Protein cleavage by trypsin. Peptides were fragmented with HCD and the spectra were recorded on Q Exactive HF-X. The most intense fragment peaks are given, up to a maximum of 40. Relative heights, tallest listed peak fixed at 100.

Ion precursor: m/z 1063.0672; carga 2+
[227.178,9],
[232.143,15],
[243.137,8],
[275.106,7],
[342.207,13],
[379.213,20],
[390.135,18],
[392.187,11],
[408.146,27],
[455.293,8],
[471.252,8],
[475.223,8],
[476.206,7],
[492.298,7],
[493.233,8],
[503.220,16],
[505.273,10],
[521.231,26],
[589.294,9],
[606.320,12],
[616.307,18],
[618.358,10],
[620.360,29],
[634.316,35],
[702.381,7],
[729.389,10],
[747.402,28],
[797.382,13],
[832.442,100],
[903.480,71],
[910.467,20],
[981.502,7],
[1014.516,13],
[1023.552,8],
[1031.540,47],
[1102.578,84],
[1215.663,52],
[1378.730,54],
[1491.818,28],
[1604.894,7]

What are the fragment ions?
232.143 y2 +GR, 379.213 y3 +F, 492.298 y4 +I, 620.360 y5 +Q, 832.442 y7 +PD, 903.480 y8 +A, 1031.540 y9 +Q, 1102.578 y10 +A, 1215.663 y11 +L, 1378.730 y12 +Y, 1491.818 y13 +L, 1604.894 y14 +L, 408.146 b3 +EYD, 521.231 b4 +L, 634.316 b5 +L, 747.402 b6 +L, 910.467 b7 +Y, 1023.552 b8 +L, 1014.516 y9-NH3, 275.106 b2-H2O, 390.135 b3-H2O, 503.220 b4-H2O, 616.307 b5-H2O, 729.389 b6-H2O, 493.233 a4, 606.320 a5, 227.178 LL internal, 342.207 DLL internal, 392.187 YDL internal, 455.293 DLLL internal, 505.273 YDLL internal

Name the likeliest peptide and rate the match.
EYDLLLYLAQAPDQIFGR
Probability: 0.99

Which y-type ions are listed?
y2, y3, y4, y5, y7, y8, y9, y10, y11, y12, y13 and y14.

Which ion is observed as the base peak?
m/z 832.442 is labelled y7, which refers to the last 7 residues (PDQIFGR), charge 1+.